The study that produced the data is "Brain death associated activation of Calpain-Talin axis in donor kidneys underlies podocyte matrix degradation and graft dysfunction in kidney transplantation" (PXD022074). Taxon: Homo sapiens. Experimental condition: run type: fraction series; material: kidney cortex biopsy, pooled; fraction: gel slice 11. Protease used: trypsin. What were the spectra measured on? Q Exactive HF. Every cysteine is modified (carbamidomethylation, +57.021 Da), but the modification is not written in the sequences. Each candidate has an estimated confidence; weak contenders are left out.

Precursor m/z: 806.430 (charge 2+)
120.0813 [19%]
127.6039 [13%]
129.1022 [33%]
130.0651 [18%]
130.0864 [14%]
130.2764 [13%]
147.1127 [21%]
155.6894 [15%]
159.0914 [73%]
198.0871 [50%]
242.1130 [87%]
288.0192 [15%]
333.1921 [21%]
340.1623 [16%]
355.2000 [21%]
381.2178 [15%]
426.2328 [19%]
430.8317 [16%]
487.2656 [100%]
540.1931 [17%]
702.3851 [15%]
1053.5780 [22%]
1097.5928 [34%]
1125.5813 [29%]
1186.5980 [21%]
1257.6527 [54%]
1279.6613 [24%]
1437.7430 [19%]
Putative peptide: [Delta:H(2)C(2)]-TNLAMMRPALPGWK
Probability correct: 0.35
Precursor neutral mass: 1610.845 Da
Peak annotations:
120.0813 [19%] = ?
127.6039 [13%] = ?
129.1022 [33%] = y1-H2O
130.0651 [18%] = ?
130.0864 [14%] = y1-NH3
130.2764 [13%] = ?
147.1127 [21%] = y1
155.6894 [15%] = ?
159.0914 [73%] = imm. W
198.0871 [50%] = ?
242.1130 [87%] = b2
288.0192 [15%] = ?
333.1921 [21%] = y2
340.1623 [16%] = ?
355.2000 [21%] = b3
381.2178 [15%] = ?
426.2328 [19%] = b4
430.8317 [16%] = ?
487.2656 [100%] = y4
540.1931 [17%] = ?
702.3851 [15%] = ?
1053.5780 [22%] = ?
1097.5928 [34%] = a10
1125.5813 [29%] = b10
1186.5980 [21%] = ?
1257.6527 [54%] = y11
1279.6613 [24%] = b12
1437.7430 [19%] = ?